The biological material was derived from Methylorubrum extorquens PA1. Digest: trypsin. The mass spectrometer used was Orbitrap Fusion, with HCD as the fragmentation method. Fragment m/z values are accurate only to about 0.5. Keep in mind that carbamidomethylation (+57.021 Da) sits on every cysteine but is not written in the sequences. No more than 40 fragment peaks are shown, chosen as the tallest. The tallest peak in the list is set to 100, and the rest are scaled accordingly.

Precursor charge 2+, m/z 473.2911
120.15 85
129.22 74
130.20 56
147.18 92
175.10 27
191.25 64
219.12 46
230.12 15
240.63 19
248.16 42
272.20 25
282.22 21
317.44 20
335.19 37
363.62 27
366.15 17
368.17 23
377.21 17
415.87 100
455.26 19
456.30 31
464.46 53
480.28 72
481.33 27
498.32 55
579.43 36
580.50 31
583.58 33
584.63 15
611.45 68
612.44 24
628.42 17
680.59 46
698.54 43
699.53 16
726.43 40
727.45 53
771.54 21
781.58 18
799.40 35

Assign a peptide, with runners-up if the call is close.
DRLLISTK
Probability correct: 0.99
Other possibilities: -

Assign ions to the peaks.
y1 at 147.18 | y2-H2O at 230.12 | y2 at 248.16 | b2 at 272.20 | y3 at 335.19 | b3-NH3 at 368.17 | y7^2 at 415.87 | parent-H2O^2 at 464.46 | b4-H2O at 480.28 | b4 at 498.32 | b5 at 611.45 | b5 isotope at 612.44 | b6 at 698.54 | b6 isotope at 699.53 | a7 at 771.54 | b7-H2O at 781.58 | b7 at 799.40